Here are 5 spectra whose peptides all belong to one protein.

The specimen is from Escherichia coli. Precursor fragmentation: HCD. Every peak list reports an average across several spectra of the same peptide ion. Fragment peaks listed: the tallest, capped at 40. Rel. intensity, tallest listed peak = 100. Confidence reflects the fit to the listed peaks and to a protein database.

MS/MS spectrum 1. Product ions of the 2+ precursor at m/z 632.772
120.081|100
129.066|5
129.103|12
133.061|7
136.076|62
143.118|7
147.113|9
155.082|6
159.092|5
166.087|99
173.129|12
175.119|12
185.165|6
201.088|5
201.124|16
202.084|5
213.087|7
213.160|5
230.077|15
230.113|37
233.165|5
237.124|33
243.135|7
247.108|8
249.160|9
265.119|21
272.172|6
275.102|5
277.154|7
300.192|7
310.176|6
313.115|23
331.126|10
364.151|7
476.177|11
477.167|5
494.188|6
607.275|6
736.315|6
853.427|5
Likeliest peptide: NDTYLEYEAF
Confidence: very strong
Could also be: none close
Annotated peaks: 166.09 [y1]; 237.12 [y2]; 230.08 [b2]; 331.13 [b3]; 494.19 [b4]; 607.28 [b5]; 736.32 [b6]; 313.12 [b3-H2O]; 476.18 [b4-H2O]; 202.08 [a2]; 201.09 [internal EA]; 243.14 [internal LE]; 247.11 [internal TY-H2O]; 249.16 [internal YL-CO]; 265.12 [internal TY]; 277.15 [internal YL]; 364.15 [internal YEA]; 120.08 [imm. F]; 136.08 [imm. Y]

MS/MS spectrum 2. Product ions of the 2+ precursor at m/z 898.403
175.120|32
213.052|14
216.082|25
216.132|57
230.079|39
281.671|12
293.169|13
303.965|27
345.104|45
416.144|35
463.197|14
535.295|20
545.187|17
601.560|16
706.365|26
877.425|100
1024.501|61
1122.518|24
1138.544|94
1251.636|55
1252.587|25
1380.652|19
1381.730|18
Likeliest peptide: NDDAELNFGNGNFNVR
Confidence: very strong
Could also be: none close
Annotated peaks: 175.12 [y1]; 535.30 [y4]; 706.37 [y6]; 877.43 [y8]; 1024.50 [y9]; 1138.54 [y10]; 1251.64 [y11]; 1380.65 [y12]; 230.08 [b2]; 345.10 [b3]; 416.14 [b4]; 545.19 [b5]; 213.05 [b2-NH3]

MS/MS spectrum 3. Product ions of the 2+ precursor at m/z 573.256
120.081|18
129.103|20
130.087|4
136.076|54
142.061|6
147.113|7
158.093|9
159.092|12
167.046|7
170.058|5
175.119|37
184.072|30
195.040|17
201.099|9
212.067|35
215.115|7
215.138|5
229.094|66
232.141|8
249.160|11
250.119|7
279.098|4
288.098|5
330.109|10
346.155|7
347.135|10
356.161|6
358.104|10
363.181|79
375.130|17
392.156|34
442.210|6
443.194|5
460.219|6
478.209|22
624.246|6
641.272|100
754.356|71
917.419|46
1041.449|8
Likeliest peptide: NNYIYDMGR
Confidence: very strong
Could also be: none close
Annotated peaks: 175.12 [y1]; 232.14 [y2]; 363.18 [y3]; 478.21 [y4]; 641.27 [y5]; 754.36 [y6]; 917.42 [y7]; 229.09 [b2]; 392.16 [b3]; 158.09 [y1-NH3]; 215.12 [y2-NH3]; 346.16 [y3-NH3]; 624.25 [y5-NH3]; 212.07 [b2-NH3]; 375.13 [b3-NH3]; 201.10 [a2]; 279.10 [internal YD]; 136.08 [imm. Y]

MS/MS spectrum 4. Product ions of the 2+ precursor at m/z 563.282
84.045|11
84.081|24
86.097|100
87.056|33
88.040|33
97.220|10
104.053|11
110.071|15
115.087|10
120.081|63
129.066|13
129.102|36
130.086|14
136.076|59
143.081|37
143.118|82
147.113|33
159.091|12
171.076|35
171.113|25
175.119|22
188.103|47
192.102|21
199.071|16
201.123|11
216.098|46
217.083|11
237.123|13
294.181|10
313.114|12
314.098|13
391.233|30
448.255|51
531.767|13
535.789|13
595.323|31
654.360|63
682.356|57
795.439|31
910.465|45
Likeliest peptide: NTDLSFGPFK
Confidence: very strong
Could also be: none close
Annotated peaks: 147.11 [y1]; 294.18 [y2]; 391.23 [y3]; 448.26 [y4]; 595.32 [y5]; 682.36 [y6]; 795.44 [y7]; 910.47 [y8]; 216.10 [b2]; 129.10 [y1-H2O]; 130.09 [y1-NH3]; 199.07 [b2-NH3]; 313.11 [b3-H2O]; 314.10 [b3-NH3]; 87.06 [a1]; 188.10 [a2]; 201.12 [internal LS]; 217.08 [internal TD]; 84.08 [imm. K-NH3]; 86.10 [imm. L/I]; 88.04 [imm. D]; 120.08 [imm. F]

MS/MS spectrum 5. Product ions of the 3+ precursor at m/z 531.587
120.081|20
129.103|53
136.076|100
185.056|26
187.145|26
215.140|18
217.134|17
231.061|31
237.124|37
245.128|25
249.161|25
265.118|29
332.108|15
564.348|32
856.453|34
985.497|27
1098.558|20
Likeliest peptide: N[Deamidated]DTYLEYEAFAKK
Confidence: very strong
Could also be: none close
Annotated peaks: 564.35 [y5]; 856.45 [y7]; 985.50 [y8]; 231.06 [b2]; 332.11 [b3]; 129.10 [y1-H2O]; 237.12 [internal TY-CO]; 265.12 [internal TY]; 120.08 [imm. F]; 136.08 [imm. Y]

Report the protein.
Nucleoside-specific channel-forming protein Tsx (tsx, P0A927).

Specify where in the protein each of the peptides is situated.
NDTYLEYEAF (55-64), NDTYLEYEAFAKK (55-67), NTDLSFGPFK (113-122), NNYIYDMGR (128-136), NDDAELNFGNGNFNVR (265-280).

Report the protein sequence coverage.
48 of 294 residues covered (16%).